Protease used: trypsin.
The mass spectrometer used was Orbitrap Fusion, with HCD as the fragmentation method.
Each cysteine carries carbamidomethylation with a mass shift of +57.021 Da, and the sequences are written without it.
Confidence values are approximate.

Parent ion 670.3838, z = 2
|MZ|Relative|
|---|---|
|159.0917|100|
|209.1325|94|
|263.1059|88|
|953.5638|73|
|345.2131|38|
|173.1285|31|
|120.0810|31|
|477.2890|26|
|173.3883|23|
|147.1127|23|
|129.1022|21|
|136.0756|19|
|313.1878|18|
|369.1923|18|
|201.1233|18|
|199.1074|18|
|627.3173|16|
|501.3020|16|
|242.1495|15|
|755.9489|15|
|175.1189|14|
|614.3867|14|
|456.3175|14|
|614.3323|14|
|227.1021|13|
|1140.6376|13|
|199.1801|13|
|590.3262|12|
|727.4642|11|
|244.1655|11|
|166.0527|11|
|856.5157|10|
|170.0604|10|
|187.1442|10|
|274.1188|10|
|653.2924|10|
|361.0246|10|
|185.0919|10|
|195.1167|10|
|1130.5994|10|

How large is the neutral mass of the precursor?
Multiplying (m/z − 1.00728) by 2 gives a neutral mass of 1338.753 Da.

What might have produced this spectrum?
* LSWPELIGVPTK [99%]

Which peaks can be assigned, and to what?
129.1022,y1-H2O
147.1127,y1
159.0917,imm W
173.1285,a2
199.1074,internal-PT
201.1233,b2
227.1021,internal-PE
274.1188,internal-SW
345.2131,y3
369.1923,b3-H2O
477.2890,y9^2
501.3020,y5
614.3867,y6
727.4642,y7
856.5157,y8
953.5638,y9

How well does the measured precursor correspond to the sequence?
The deviation from the calculated m/z of 670.3846 is -1.3 ppm.

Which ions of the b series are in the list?
b2.